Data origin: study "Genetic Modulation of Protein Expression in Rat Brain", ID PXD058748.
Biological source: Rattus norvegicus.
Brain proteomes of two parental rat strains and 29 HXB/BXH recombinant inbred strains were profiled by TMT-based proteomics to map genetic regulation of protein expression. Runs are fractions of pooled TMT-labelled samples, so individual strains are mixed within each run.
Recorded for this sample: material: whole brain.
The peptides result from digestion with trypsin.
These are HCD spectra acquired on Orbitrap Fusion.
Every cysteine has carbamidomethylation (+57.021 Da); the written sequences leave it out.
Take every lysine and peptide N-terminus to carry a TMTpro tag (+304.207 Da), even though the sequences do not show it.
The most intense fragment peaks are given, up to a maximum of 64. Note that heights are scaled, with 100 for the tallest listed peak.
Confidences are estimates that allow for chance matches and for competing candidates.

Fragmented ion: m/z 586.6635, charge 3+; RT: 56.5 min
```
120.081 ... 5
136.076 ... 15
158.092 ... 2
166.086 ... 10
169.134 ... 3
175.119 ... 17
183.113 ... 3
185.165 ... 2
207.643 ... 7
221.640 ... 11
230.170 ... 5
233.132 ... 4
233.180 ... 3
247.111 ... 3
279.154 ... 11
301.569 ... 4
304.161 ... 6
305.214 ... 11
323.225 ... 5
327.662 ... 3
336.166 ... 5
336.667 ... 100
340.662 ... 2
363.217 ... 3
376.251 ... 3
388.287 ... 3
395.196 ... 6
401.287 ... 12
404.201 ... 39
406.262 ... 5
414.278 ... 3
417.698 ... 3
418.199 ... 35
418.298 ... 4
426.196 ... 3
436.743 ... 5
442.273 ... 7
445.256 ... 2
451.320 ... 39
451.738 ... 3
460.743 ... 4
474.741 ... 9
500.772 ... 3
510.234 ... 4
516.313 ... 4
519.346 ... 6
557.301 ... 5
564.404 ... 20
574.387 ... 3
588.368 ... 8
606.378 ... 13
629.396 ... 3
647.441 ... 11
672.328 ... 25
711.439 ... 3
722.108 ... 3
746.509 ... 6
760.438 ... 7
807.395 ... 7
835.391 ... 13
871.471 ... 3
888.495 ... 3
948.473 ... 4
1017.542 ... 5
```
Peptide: HDDYLVM[Oxidation]LK (prob. 0.99)
Modifications: oxidation on M7
Chemical formula: C67[13C]14H130N14[15N]4O22S
Theoretical neutral mass: 1756.9679 Da
Backbone bonds with an ion: 8 of 8
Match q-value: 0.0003
Measured neutral mass: 1756.969 Da
Matched peaks:
- Y immonium, 136.076
- b1++, 221.640
- int(VM[Oxidation]), 247.111
- b2++, 279.154
- tag ion, 305.214
- b3-H2O++, 327.662
- b3++, 336.667
- a1, 414.278
- b4++, 418.199
- b1, 442.273
- y1, 451.320
- b5++, 474.741
- b2, 557.301
- y2, 564.404
- y3-CH4SO, 647.441
- b3, 672.328
- y3, 711.439
- y4-CH4SO, 746.509
- a4, 807.395
- b4, 835.391
- b5, 948.473